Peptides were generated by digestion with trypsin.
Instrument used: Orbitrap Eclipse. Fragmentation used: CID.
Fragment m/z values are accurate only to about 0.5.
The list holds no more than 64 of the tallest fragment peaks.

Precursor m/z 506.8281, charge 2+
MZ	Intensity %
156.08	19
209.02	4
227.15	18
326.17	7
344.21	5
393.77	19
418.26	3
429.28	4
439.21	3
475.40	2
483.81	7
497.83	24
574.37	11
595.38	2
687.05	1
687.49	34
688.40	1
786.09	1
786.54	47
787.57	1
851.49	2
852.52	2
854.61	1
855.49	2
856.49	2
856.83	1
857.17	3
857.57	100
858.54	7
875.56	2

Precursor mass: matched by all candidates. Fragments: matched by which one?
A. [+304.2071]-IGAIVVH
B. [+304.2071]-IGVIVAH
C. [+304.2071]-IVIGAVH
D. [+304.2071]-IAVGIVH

Option: B; peptide: [+304.2071]-IGVIVAH. The number of matched b and y ions is 5 for A, 11 for B, 6 for C and 4 for D.

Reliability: secure
Peaks accounted for: 156.08 y1 +H | 227.15 y2 +A | 326.17 y3 +V | 439.21 y4 +I | 595.38 y6 +GV | 418.26 b1 +[+304.2071]-I | 574.37 b3 +GV | 687.49 b4 +I | 786.54 b5 +V | 857.57 b6 +A | 209.02 y2-H2O | 497.83 p-H2O^2+ | 688.40 b4 iso1 | 787.57 b5 iso1 | 858.54 b6 iso1